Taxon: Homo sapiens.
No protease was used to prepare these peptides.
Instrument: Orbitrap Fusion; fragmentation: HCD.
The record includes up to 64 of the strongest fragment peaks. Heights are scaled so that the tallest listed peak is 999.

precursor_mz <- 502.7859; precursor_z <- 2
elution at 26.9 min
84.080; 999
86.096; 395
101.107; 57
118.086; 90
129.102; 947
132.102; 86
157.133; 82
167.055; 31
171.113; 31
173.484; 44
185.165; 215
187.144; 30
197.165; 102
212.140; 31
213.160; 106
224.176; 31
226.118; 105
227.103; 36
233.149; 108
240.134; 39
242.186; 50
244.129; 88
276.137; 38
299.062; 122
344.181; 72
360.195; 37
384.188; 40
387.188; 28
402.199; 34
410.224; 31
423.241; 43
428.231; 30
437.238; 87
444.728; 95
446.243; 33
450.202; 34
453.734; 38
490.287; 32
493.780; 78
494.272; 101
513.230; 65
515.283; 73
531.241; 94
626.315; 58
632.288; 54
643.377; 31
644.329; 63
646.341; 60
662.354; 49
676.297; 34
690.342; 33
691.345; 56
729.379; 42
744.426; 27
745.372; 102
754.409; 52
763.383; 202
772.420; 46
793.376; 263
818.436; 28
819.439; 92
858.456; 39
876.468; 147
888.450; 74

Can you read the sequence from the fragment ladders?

Precursor neutral mass is 1003.557 Da (m/z 502.7859, charge state 2+).

Starting from water plus a proton (19.018), the y series reads from the C-terminus:
y1 132.102: +113.084 = L/I
y2 233.149: +101.047 = T
y4 490.287: +257.138 = a mass that would fit E + K, or R + T
y? 763.383: +273.096 = a mass that would fit S + W
y? 876.468: +113.085 = L/I
Step from the final y ion to the whole peptide (MH+): 128.10 = K

From a start of one proton (1.007), the b ions read from the N-terminal end:
b2 242.186: +241.179 = a mass that would fit K + L/I
b? 515.283: +273.097 = a mass that would fit S + W
b? 643.377: +128.094 = K
b? 772.420: +129.043 = E
Subtracting water and the last b ion from MH+: 214.13 = a mass that would fit L/I + T

From these steps alone: KL[273.097 Da]KETL. Each L may be isoleucine.

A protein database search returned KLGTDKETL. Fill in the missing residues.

GTD weighs 273.096, for the gap of 273.097.
The peptide's calculated mass is 1003.555 Da.

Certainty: almost certain
Assignments: immonium K-NH3 at 84.080, immonium L/I at 86.096, y7 at 763.383, y8 at 876.468, y2 at 233.149, y7-H2O at 745.372, parent-NH3²⁺ at 494.272, b8²⁺ at 437.238, y1 at 132.102, parent-H2O²⁺ at 493.780, b5 at 515.283, y3-H2O at 344.181, a1 at 101.107, b7-H2O at 754.409, b2 at 242.186, b7 at 772.420, y8-H2O at 858.456, GTDK internal at 402.199, y4 at 490.287, b2-H2O at 224.176, b6 at 643.377, b8-H2O²⁺ at 428.231, LGTD internal at 387.188, a7 at 744.426
Likely co-fragmented peptide: VIM(+15.99)KSSPEV (2+), giving y1 at 118.086, b2 at 213.160, b3 at 360.195, y6 at 646.341, b6 at 662.354, y7 at 793.376, b8 at 888.450